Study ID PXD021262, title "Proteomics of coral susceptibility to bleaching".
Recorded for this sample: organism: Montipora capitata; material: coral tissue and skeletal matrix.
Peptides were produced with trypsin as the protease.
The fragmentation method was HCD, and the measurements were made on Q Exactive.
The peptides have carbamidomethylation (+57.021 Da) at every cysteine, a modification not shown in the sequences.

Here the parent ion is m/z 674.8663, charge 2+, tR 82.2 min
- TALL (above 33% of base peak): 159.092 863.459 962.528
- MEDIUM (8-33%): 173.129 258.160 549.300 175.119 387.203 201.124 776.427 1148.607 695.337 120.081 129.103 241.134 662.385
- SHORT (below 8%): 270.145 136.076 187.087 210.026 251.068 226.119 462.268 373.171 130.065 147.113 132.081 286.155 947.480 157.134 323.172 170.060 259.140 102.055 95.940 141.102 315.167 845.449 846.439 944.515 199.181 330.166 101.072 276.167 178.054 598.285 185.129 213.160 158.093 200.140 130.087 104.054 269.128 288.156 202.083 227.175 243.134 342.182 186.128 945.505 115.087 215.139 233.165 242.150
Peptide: SLWVSNLSSVTR 0.99
PTMs: none
Calculated mass: 1347.7147 Da
Error: +2.5 ppm
Bonds covered: 9 of 11
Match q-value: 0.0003
Residues the ladder does not order: S1-L2, S9-V10
Ion assignments: 158.093 = y1-NH3, 159.092 = imm(W), 173.129 = a2, 175.119 = y1, 201.124 = b2, 202.083 = internal SN, 258.160 = internal WV-CO, 259.140 = y2-NH3, 270.145 = internal LSS-H2O, 276.167 = y2, 286.155 = internal WV, 288.156 = internal LSS, 315.167 = internal SNL, 387.203 = b3, 462.268 = y4, 549.300 = y5, 662.385 = y6, 776.427 = y7, 845.449 = y8-H2O, 846.439 = y8-NH3, 863.459 = y8, 944.515 = y9-H2O, 945.505 = y9-NH3, 962.528 = y9, 1148.607 = y10